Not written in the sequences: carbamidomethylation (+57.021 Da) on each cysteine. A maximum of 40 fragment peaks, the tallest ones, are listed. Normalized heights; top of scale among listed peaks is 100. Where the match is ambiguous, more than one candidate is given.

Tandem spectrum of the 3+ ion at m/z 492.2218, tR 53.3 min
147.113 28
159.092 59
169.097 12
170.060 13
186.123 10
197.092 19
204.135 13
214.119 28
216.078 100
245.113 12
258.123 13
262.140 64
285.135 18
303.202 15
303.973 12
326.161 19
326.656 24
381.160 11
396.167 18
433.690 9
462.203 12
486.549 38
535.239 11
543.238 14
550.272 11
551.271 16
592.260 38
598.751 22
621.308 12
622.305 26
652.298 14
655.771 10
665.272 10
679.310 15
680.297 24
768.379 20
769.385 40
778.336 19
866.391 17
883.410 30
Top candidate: QFHFHWGSADDK (prob. 90%)
Modifications: none
Chemical formula: C68H87N19O19
Error: +0.7 ppm
Matched intensity: 52%
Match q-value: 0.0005
Source protein: Carbonic anhydrase (ca2, A0A8M1PBD2)
Residues: 92-103
Species: Danio rerio
Ions assigned: 147.113 is y1, 262.140 is y2, 535.239 is y5, 592.260 is y6, 778.336 is y7, 883.410 is b6, 245.113 is y2-NH3, 381.160 is y7-NH3^2, 258.123 is b2-H2O, 396.167 is b3-NH3, 543.238 is b4-NH3, 679.310 is b5-H2O, 680.297 is b5-NH3, 433.690 is b6-NH3^2, 462.203 is b7-NH3^2, 598.751 is b10-NH3^2, 655.771 is b11-H2O^2, 486.549 is precursor-NH3^3, 285.135 is internal-FH, 159.092 is imm(W)

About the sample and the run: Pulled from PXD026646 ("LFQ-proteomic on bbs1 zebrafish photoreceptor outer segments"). The sample material stems from Danio rerio. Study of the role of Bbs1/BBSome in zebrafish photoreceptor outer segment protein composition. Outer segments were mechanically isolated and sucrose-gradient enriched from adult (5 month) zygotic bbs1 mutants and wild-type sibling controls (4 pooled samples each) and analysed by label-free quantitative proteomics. The sample: material: photoreceptor outer segments (retina); genotype: bbs1 knockout; time: adult, 5 months; extract: sucrose gradient enriched outer segments. The sample was digested using trypsin. MS instrument: Q Exactive HF | fragmentation: HCD.